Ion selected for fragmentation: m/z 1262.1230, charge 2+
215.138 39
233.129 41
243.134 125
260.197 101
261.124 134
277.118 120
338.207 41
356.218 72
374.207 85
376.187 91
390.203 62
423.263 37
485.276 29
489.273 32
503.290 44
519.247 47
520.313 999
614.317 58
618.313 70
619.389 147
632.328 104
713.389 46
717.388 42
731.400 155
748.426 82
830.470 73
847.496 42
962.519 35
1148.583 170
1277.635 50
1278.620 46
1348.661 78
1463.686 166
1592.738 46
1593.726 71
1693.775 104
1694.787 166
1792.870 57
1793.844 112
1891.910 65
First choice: ELIFEVVTEDAEGEDVEVPYIK 99%
PTMs: none; Precursor mass error: -0.1 ppm; Matched intensity: 91%; Backbone bonds with an ion: 18 of 21; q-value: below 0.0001; Source protein: Ubiquitin-activating enzyme E1 1 (SMACR_01774, A0A8S9A3E3); Position in protein: 1010-1031; Organism: Sordaria macrospora; Precursor neutral mass: 2522.231 Da; Order not shown by the fragments: E1-L2, G13-E14, I21-K22
Identified fragments: a2 (215.138) | int PY-CO (233.129) | b2 (243.134) | y2 (260.197) | int PY (261.124) | int FE (277.118) | b3-H2O (338.207) | b3 (356.218) | int PYI (374.207) | int FEV (376.187) | int IFE (390.203) | y3 (423.263) | b4-H2O (485.276) | int IFEV (489.273) | b4 (503.290) | y4 (520.313) | b5-H2O (614.317) | y5 (619.389) | b5 (632.328) | b6-H2O (713.389) | b6 (731.400) | y6 (748.426) | b7 (830.470) | y7 (847.496) | y8 (962.519) | y10 (1148.583) | y11 (1277.635) | y12 (1348.661) | y13 (1463.686) | y14 (1592.738) | y15 (1693.775) | y15 M+1 (1694.787) | y16 (1792.870) | y17 (1891.910)

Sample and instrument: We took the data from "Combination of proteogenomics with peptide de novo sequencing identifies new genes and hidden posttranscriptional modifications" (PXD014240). Sample source (organism): Sordaria macrospora. Sample conditions: strain: R19027 (wild type); genotype: wild type; genome: PRJNA391581; material: mycelium; time: 7 days; medium: BMM liquid medium; method: trypsin digestion, pH 8. Cleavage enzyme: trypsin.